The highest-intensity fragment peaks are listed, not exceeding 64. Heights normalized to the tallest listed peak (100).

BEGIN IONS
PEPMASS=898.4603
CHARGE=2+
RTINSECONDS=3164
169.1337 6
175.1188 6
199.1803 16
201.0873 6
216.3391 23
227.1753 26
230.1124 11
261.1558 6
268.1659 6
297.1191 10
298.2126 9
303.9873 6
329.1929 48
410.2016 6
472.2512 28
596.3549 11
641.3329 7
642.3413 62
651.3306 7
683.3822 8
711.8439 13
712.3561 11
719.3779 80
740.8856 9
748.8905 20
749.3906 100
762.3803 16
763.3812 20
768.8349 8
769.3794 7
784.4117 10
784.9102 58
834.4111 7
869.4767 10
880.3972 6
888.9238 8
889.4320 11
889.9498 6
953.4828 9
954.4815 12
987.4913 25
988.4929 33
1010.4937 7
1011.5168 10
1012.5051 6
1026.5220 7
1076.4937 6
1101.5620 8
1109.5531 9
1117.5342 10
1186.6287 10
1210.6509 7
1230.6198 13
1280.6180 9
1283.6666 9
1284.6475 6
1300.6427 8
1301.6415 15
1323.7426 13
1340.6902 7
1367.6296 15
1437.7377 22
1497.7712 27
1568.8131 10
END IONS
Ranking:
  SAAEPGPPGYSVSPAVPGR | 0.90
PTMs: none
Chemical formula: C79H122N22O26
Calculated mass: 1794.8901 Da
Precursor mass error: +8.9 ppm
Share of listed intensity explained: 30%
Protein match: Hepatic and glial cell adhesion molecule (HEPACAM, A4FUY1)
Protein positions: 333-351
Measured neutral mass: 1794.906 Da
Order not fixed by the main ion series: S1-A3, P8-Y10, S11-V12, P14-V16, P17-G18
Fragment matches:
175.1188 y1
329.1929 y3
596.3549 y6
683.3822 y7
869.4767 y9
1186.6287 y12
1283.6666 y13
642.3413 y13^2
1340.6902 y14
1437.7377 y15
719.3779 y15^2
230.1124 b3
889.4320 prec-18^2
889.9498 prec-17^2
268.1659 int(PAV)

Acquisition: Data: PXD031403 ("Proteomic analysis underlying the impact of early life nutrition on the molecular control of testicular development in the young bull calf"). Sample: Bos taurus. Sample conditions: material: testes parenchyma. Peptides were generated by digestion with trypsin. Tandem mass spectra were obtained on Q Exactive by means of HCD fragmentation.